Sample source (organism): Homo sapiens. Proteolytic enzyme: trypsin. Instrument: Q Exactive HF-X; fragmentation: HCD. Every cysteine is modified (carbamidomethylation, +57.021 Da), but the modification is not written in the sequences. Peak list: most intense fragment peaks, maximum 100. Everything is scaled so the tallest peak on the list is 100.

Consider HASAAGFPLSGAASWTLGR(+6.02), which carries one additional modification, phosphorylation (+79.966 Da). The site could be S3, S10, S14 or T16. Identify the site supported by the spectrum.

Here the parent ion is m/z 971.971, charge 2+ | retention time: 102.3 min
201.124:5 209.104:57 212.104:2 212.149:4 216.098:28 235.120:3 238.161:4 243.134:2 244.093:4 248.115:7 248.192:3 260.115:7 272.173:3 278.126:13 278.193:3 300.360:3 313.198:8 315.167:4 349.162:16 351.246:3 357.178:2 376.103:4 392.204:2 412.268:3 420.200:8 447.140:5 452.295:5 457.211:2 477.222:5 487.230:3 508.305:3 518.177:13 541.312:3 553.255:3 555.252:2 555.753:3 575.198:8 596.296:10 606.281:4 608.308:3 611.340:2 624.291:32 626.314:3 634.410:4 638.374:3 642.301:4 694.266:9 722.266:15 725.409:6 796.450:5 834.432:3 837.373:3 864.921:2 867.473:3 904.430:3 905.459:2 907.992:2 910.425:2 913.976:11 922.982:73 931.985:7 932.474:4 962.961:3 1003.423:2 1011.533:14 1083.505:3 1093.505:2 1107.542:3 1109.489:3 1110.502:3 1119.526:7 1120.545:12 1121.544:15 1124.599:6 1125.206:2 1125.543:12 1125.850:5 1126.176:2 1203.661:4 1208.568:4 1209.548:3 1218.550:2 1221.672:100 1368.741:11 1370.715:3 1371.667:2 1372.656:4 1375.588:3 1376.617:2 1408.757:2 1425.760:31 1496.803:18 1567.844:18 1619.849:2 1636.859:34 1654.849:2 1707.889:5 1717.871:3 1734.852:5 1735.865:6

A modification at S3 accounts for y12+ at 1221.672, y14+ at 1425.760 and y15+ at 1496.803, whereas one at S10 does not. The ion evidence from y12+ at 1221.672, y14+ at 1425.760 and y15+ at 1496.803 matches a modified S3 and not a modification on S14. When tested against y12+ at 1221.672, y14+ at 1425.760 and y15+ at 1496.803, the placement at S3 holds and the placement at T16 does not. S3 bears the modification, and the peptide is HAS(+79.97)AAGFPLSGAASWTLGR(+6.02).

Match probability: 99%
Fragment annotation: internal-LS = 201.124 | b2+ = 209.104 | internal-SGA = 216.098 | y2+ = 238.161 | b3-H3PO4+ = 278.126 | b4-H3PO4+ = 349.162 | y3+ = 351.246 | b3+ = 376.103 | b5-H3PO4+ = 420.200 | b4+ = 447.140 | y4+ = 452.295 | b6-H3PO4+ = 477.222 | b5+ = 518.177 | b6+ = 575.198 | y12++ = 611.340 | b7-H3PO4+ = 624.291 | y5+ = 638.374 | b7+ = 722.266 | y6+ = 725.409 | y7+ = 796.450 | b9-H3PO4+ = 834.432 | y8+ = 867.473 | precursor-H3PO4++ = 922.982 | precursor-H2O++ = 962.961 | y10+ = 1011.533 | b13-H3PO4+ = 1120.545 | b13-H3PO4+ M+1 = 1121.544 | y12-H2O+ = 1203.661 | b13+ = 1218.550 | y12+ = 1221.672 | y13+ = 1368.741 | y14+ = 1425.760 | y15+ = 1496.803 | y16+ = 1567.844 | y17-H3PO4+ = 1636.859 | y18-H3PO4+ = 1707.889 | y17+ = 1734.852 | y17+ M+1 = 1735.865